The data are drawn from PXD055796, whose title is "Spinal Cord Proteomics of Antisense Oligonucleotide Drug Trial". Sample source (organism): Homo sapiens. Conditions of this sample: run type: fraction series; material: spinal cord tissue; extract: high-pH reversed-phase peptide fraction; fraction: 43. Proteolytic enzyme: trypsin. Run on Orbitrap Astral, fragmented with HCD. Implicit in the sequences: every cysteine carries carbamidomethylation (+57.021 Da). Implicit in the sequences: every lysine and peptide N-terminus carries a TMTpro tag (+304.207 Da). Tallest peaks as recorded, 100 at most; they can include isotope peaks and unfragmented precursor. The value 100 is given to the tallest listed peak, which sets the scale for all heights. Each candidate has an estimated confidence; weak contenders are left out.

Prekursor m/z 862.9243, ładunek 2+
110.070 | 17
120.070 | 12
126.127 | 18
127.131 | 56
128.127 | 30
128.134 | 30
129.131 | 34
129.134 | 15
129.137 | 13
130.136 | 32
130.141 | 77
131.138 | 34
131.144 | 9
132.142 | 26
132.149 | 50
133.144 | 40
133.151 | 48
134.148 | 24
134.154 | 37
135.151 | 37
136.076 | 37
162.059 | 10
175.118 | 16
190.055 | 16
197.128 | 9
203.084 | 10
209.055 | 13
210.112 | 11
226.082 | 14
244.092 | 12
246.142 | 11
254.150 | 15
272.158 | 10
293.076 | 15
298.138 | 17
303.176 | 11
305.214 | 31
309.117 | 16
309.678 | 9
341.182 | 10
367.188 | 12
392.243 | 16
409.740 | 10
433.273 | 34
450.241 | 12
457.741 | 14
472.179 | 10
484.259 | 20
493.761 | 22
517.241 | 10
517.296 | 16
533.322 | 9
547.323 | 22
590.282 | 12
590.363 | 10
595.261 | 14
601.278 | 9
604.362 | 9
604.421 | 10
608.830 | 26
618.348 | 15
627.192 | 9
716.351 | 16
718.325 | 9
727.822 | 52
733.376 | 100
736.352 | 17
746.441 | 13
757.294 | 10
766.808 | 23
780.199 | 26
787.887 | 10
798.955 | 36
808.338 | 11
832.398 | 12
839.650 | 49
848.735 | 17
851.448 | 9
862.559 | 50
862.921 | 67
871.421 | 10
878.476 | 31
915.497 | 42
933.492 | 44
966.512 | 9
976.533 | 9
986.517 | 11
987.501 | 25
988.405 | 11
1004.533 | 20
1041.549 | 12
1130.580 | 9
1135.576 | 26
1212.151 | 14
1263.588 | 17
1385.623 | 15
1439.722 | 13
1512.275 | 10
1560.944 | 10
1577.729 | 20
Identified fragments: 246.142 -> y2+, 590.282 -> y5+, 433.273 -> b1+, 547.323 -> b2+, 618.348 -> b3+, 733.376 -> b4+, 933.492 -> b6+, 1004.533 -> b7+, 1135.576 -> b8+, 716.351 -> b4-NH3+, 915.497 -> b6-H2O+, 986.517 -> b7-H2O+, 987.501 -> b7-NH3+, 590.363 -> a3+, 976.533 -> a7+, 862.921 -> precursor++, 305.214 -> whole tag, 126.127 -> reporter, 127.131 -> reporter, 128.127 -> reporter, 128.134 -> reporter, 129.131 -> reporter, 129.134 -> reporter, 129.137 -> reporter, 130.136 -> reporter, 130.141 -> reporter, 131.138 -> reporter, 131.144 -> reporter, 132.142 -> reporter, 132.149 -> reporter, 133.144 -> reporter, 133.151 -> reporter, 134.148 -> reporter, 134.154 -> reporter, 135.151 -> reporter
Hits:
#1 QNADISAMQDTIN, 0.99
Modified residues: only the fixed ones
Error: -1.8 ppm
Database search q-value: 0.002
Organism: Homo sapiens
Neutral mass: 1723.834 Da
Order taken from the database: I5-S6, Q9-T11, I12-N13